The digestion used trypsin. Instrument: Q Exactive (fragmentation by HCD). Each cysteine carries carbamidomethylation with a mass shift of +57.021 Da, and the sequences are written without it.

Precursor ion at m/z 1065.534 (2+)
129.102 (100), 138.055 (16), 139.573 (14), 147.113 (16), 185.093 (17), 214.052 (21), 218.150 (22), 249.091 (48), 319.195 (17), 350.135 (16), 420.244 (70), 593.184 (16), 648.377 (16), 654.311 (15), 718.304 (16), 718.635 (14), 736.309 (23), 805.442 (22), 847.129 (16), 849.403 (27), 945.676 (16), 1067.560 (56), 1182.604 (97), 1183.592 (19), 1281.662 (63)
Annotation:
* 129.10 = y1-H2O
* 147.11 = y1
* 185.09 = b2-CH4SO
* 218.15 = y2
* 249.09 = b2
* 319.20 = y3
* 350.14 = b3
* 420.24 = y4
* 654.31 = b11-H2O++
* 718.30 = b6-H2O
* 736.31 = b6
* 805.44 = y8
* 849.40 = b7
* 1067.56 = y10
* 1182.60 = y11
* 1281.66 = y12
First choice: TM(+15.99)TEKEIVDYVASQVTTAK
Reliability: 99%
Lower-ranked matches: none
Modified residues: oxidation on M2
Molecular formula: C91H152N22O34S
Calculated monoisotopic mass: 2129.0562 Da
Explained intensity: 81%
Bonds covered: 11 of 18
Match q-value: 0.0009
Neutral mass: 2129.053 Da